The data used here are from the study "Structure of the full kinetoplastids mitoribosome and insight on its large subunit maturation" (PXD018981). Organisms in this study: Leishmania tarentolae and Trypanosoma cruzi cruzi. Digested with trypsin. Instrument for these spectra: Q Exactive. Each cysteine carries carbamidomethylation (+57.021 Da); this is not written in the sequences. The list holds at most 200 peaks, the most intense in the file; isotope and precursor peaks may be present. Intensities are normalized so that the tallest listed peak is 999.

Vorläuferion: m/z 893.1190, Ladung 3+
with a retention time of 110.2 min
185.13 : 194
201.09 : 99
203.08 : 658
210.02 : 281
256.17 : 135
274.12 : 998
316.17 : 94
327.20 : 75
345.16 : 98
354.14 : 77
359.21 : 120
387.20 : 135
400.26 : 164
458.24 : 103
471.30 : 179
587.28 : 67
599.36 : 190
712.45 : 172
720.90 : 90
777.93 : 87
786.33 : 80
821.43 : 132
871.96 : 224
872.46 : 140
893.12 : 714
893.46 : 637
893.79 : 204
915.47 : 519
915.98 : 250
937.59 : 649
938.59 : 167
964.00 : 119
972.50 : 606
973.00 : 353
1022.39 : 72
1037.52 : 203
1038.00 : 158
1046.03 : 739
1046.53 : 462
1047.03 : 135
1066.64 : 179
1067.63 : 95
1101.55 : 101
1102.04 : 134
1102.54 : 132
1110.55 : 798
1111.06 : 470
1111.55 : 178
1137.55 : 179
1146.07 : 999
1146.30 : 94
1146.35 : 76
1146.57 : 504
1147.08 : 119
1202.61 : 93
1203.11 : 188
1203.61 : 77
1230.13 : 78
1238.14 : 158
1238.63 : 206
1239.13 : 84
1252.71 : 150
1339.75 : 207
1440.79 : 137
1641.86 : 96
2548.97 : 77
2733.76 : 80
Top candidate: AMALAEFNSTSNTSWEPKLQAPKR
Confidence: 99%
Modified residues: none
Explained intensity: 82%
Cleavages seen: 19 of 23
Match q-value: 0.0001
Observed mass: 2676.335 Da
Stretches of unproven order: A1-M2, P17-K18, P22-R24
Fragment annotation: 400.26: y3+ | 471.30: y4+ | 599.36: y5+ | 712.45: y6+ | 937.59: y8+ | 1066.64: y9+ | 1252.71: y10+ | 1339.75: y11+ | 1440.79: y12+ | 720.90: y12++ | 777.93: y13++ | 1641.86: y14+ | 821.43: y14++ | 871.96: y15++ | 915.47: y16++ | 972.50: y17++ | 1046.03: y18++ | 1110.55: y19++ | 1146.07: y20++ | 1202.61: y21++ | 1238.14: y22++ | 203.08: b2+ | 274.12: b3+ | 387.20: b4+ | 458.24: b5+ | 587.28: b6+ | 964.00: y17-NH3++ | 1037.52: y18-NH3++ | 1101.55: y19-H2O++ | 1137.55: y20-NH3++ | 359.21: a4+ | 185.13: int AL | 201.09: int AE | 256.17: int ALA | 316.17: int MAL | 872.46: y15++ isotope | 915.98: y16++ isotope | 973.00: y17++ isotope | 1046.53: y18++ isotope | 1047.03: y18++ 2nd isotope | 1067.63: y9+ isotope | 1102.04: y19-H2O++ isotope | 1102.54: y19-H2O++ 2nd isotope | 1111.06: y19++ isotope | 1111.55: y19++ 2nd isotope | 1146.57: y20++ isotope | 1147.08: y20++ 2nd isotope | 1203.11: y21++ isotope | 1203.61: y21++ 2nd isotope | 1238.63: y22++ isotope | 1239.13: y22++ 2nd isotope